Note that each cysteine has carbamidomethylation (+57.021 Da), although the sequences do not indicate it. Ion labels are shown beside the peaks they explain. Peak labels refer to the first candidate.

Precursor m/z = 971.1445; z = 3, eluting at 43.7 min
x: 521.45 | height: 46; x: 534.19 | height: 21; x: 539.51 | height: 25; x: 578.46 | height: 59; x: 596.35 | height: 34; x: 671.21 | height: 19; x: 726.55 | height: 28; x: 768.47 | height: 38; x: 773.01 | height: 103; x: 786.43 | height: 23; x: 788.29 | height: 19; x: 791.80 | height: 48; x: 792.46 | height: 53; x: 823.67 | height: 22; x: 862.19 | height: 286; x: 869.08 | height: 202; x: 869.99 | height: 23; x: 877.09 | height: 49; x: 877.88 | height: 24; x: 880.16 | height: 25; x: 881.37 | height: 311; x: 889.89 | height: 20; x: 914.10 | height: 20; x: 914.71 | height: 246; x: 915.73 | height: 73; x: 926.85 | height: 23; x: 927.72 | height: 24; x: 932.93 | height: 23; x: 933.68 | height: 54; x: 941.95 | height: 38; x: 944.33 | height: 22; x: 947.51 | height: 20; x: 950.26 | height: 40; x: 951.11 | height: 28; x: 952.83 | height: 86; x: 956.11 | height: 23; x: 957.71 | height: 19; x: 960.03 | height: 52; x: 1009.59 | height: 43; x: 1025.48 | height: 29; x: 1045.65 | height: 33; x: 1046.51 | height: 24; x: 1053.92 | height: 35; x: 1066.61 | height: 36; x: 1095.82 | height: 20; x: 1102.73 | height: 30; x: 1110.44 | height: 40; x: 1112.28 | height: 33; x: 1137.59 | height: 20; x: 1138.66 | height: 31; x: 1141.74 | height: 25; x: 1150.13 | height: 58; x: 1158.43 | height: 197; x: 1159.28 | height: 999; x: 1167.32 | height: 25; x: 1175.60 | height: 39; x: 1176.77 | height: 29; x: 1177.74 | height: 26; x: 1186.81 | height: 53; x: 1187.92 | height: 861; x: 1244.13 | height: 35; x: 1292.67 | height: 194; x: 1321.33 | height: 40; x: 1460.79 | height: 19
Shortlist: no peptide assigned
Neutral mass: 2910.412 Da

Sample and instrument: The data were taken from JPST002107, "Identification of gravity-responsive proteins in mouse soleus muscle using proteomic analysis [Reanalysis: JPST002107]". Organism: Mus musculus. The sample: strain: C57BL/6J; material: soleus muscle; treatment: hypergravity. Enzyme: trypsin. The spectra were recorded on LTQ Orbitrap Elite. Fragment masses are of low resolution, good to about 0.5 m/z.